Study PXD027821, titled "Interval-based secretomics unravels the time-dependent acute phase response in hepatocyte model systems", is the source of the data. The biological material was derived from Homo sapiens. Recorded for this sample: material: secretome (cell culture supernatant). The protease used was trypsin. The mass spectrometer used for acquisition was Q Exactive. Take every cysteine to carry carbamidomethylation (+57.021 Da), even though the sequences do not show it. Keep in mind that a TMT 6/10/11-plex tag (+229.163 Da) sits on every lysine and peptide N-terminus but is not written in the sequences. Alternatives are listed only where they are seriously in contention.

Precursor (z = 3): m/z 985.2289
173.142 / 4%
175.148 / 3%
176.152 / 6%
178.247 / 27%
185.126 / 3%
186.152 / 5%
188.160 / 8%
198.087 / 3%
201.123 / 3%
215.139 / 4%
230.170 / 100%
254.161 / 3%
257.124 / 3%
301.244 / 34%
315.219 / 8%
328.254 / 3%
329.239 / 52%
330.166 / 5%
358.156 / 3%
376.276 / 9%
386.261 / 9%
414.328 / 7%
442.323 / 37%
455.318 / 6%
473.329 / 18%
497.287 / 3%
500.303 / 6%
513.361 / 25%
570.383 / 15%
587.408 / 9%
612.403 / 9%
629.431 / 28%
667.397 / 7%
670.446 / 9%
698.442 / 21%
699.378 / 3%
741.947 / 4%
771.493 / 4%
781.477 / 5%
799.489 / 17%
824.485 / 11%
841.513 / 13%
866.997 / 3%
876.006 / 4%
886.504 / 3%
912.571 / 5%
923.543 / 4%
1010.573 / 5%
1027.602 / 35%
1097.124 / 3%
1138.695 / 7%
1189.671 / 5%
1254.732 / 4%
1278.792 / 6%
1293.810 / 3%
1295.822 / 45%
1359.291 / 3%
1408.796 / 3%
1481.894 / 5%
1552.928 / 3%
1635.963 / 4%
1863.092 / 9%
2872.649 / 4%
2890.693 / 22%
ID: VLAGQTLDINM(ox)AGEPKPDRPK 99%
PTMs: oxidation on M11 | Molecular formula: C121[13C]12H224N31[15N]3O38S | Precursor mass error: -0.9 ppm | Precursor neutral mass: 2952.665 Da
Marked peaks: 376.28: y1, 473.33: y2, 629.43: y3, 315.22: y3++, 841.51: y5, 1295.82: y7, 1481.89: y9, 1552.93: y10, 329.24: b1, 442.32: b2, 513.36: b3, 570.38: b4, 698.44: b5, 799.49: b6, 912.57: b7, 1027.60: b8, 1254.73: b10, 455.32: y2-H2O, 612.40: y3-NH3, 824.49: y5-NH3, 1278.79: y7-NH3, 1635.96: y11-CH4SO, 1863.09: y13-CH4SO, 781.48: b6-H2O, 1010.57: b8-NH3, 1408.80: b12-CH4SO, 301.24: a1, 414.33: a2, 670.45: a5, 771.49: a6, 215.14: internal TL, 254.16: internal RP, 257.12: internal AGQ, 330.17: internal TLD, 667.40: internal PKPD, 230.17: intact tag